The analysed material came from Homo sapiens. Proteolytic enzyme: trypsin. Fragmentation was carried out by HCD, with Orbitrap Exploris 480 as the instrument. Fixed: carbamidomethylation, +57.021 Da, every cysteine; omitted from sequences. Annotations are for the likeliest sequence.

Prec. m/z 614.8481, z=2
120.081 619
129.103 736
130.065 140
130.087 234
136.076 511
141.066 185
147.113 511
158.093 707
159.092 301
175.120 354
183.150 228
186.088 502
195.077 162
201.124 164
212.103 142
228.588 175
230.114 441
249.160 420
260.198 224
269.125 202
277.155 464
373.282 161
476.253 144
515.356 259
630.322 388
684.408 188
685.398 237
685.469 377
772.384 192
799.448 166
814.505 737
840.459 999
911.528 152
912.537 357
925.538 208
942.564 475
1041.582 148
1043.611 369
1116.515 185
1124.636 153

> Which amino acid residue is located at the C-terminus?
Lysine [K].

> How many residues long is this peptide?
It has 12 residues.

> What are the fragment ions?
- y1, 147.113
- y2, 260.198
- y3, 373.282
- y5, 515.356
- y8, 814.505
- y9, 942.564
- y10, 1043.611
- b2, 186.088
- y1-H2O, 129.103
- y1-NH3, 130.087
- y9-NH3, 925.538
- b3-H2O, 269.125
- a2, 158.093

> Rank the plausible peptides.
NATQEAVAALLK, 99%

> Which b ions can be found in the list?
b2.